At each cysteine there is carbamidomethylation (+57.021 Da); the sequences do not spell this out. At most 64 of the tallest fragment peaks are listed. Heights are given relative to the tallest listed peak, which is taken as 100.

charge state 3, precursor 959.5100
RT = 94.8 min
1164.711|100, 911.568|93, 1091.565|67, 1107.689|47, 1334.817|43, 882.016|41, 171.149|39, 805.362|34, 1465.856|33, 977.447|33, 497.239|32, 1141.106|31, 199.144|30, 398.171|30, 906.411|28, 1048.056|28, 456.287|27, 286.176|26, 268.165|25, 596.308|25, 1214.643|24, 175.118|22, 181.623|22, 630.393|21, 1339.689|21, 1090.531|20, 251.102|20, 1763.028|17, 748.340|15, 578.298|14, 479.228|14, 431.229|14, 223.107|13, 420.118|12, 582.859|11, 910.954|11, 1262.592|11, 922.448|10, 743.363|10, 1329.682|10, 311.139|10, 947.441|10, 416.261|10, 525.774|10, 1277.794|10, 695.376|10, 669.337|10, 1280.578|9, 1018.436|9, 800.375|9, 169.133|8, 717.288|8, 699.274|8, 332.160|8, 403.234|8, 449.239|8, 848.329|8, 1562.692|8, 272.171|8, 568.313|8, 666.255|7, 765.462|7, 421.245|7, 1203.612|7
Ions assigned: 630.393 is y6; 911.568 is y9; 456.287 is y9++; 1107.689 is y11; 1164.711 is y12; 582.859 is y12++; 1277.794 is y13; 1334.817 is y14; 1465.856 is y15; 1763.028 is y18; 882.016 is y18++; 1048.056 is y21++; 1091.565 is y22++; 1141.106 is y23++; 1214.643 is y24++; 1339.689 is y26++; 199.144 is b2; 286.176 is b3; 449.239 is b4; 596.308 is b5; 695.376 is b6; 268.165 is b3-H2O; 431.229 is b4-H2O; 578.298 is b5-H2O; 171.149 is a2; 421.245 is a4; 568.313 is a5; 223.107 is internal SY-CO; 251.102 is internal SY; 311.139 is internal YF; 398.171 is internal SYF; 420.118 is internal SGCD; 497.239 is internal VSYF
Possible peptides:
* VVSYFVSGCDPSIMGIGPVPAINGALKK 99%
Mods: only the fixed ones; Precursor mass error: +3.7 ppm; Share of listed intensity explained: 70%; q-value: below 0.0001
Looks chimeric with: AIHTAPVASMAFDATSTLLATGGCDGAIR, 3+, precursor 959.14. Ions: 175.118 is y1; 416.261 is y4; 748.340 is y7; 805.362 is y8; 906.411 is y9; 977.447 is y10; 1090.531 is y11; 1203.612 is y12

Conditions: The sample comes from Cricetulus griseus. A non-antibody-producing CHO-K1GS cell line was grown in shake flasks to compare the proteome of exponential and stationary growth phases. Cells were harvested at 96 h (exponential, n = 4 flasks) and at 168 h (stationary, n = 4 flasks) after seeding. Conditions of this sample: strain: CHO-K1GS (non-antibody producing); material: cell pellet; medium: CD FortiCHO with 4 mM L-glutamine; treatment: cycloheximide before harvest; dose: 100 µg/ml for 5 min; time: 96 h (exponential phase). Digestion protease: trypsin. The instrument in this experiment was Orbitrap Eclipse; ions were fragmented by HCD.